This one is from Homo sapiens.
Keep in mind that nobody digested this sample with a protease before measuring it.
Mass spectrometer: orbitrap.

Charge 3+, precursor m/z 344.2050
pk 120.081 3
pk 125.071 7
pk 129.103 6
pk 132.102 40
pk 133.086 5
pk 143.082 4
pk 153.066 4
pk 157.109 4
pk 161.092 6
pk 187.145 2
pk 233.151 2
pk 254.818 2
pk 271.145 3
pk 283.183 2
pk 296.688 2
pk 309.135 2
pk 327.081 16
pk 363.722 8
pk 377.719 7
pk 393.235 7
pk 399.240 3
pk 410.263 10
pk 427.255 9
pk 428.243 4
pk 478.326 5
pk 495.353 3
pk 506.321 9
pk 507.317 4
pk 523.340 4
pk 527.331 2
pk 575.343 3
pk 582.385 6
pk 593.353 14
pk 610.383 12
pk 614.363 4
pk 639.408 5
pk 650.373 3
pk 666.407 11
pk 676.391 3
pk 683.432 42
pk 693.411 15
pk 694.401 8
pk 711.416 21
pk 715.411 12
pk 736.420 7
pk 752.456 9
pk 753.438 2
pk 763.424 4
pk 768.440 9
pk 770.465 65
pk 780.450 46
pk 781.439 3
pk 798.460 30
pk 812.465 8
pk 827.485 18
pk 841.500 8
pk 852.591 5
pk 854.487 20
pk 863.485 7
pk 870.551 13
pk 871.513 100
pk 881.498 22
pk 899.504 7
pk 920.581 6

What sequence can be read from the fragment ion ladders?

The precursor m/z of 344.2050 at charge 3+ translates to a neutral mass of 1029.593 Da.

From a start of one proton (1.007), the b ions read from the N-terminal end:
b 410.263: +409.256 = an open gap
b 523.340: +113.077 = L/I
b 610.383: +87.043 = S
b 711.416: +101.033 = T
b 798.460: +87.044 = S
b 899.504: +101.044 = T
Last b ion to MH+ minus water: 113.09 = L/I

These singly charged ions give only part of the sequence: (409.256 Da)LSTSTL. Mass does not tell L from I, so L stands for either.

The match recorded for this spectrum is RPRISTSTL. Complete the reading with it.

- RPR: calculated 409.255, observed 409.256
The whole peptide comes to 1029.593 Da, against 1029.593 measured.

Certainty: 99%
Matched peaks:
- 132.102: y1
- 233.151: y2
- 296.688: b5-H2O++
- 393.235: b3-NH3
- 410.263: b3
- 495.353: a4
- 506.321: b4-NH3
- 523.340: b4
- 582.385: a5
- 593.353: b5-NH3
- 610.383: b5
- 683.432: a6
- 693.411: b6-H2O
- 694.401: b6-NH3
- 711.416: b6
- 770.465: a7
- 780.450: b7-H2O
- 781.439: b7-NH3
- 798.460: b7
- 871.513: a8
- 881.498: b8-H2O
- 899.504: b8